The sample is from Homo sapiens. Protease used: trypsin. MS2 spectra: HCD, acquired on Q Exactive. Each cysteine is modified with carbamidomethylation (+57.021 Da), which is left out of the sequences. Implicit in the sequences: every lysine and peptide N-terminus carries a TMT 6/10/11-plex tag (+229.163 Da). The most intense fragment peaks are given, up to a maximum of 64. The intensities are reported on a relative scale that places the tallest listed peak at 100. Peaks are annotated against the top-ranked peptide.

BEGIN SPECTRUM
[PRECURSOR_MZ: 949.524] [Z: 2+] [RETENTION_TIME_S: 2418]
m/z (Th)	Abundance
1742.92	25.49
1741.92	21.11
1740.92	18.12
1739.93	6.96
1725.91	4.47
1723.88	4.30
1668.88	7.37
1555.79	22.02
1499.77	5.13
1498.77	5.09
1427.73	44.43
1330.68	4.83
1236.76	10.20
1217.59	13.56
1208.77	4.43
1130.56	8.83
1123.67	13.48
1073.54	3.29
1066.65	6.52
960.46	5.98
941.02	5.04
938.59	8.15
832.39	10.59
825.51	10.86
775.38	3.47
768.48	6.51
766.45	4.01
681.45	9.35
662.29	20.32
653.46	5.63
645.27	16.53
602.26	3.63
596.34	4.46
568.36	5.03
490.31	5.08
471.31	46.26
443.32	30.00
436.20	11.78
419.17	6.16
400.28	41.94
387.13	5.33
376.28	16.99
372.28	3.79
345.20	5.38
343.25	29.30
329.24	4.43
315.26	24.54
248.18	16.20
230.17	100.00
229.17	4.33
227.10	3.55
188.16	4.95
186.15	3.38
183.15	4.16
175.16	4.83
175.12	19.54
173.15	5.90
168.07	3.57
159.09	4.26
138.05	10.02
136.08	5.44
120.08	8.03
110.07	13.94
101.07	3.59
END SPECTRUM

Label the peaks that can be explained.
175.12 (y1); 436.20 (y3); 662.29 (y5); 775.38 (y6); 832.39 (y7); 960.46 (y8); 1073.54 (y9); 1130.56 (y10); 1217.59 (y11); 1330.68 (y12); 1427.73 (y13); 1498.77 (y14); 1555.79 (y15); 343.25 (b1); 400.28 (b2); 471.31 (b3); 568.36 (b4); 681.45 (b5); 768.48 (b6); 825.51 (b7); 938.59 (b8); 1066.65 (b9); 1123.67 (b10); 1236.76 (b11); 419.17 (y3-NH3); 645.27 (y5-NH3); 315.26 (a1); 372.28 (a2); 443.32 (a3); 653.46 (a5); 941.02 (precursor-NH3 2+); 227.10 (int PE); 596.34 (int PLSGLQ); 101.07 (imm Q); 230.17 (tag ion); 1499.77 (y14 iso1)

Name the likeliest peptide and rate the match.
LGAPLSGLQGLPECTR, high

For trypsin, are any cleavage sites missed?
There are none.

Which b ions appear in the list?
b1, b2, b3, b4, b5, b6, b7, b8, b9, b10 and b11.

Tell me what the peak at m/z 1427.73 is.
The ion y13 gives the peak at m/z 1427.73; it corresponds to the last 13 residues (PLSGLQGLPECTR), charge 1+.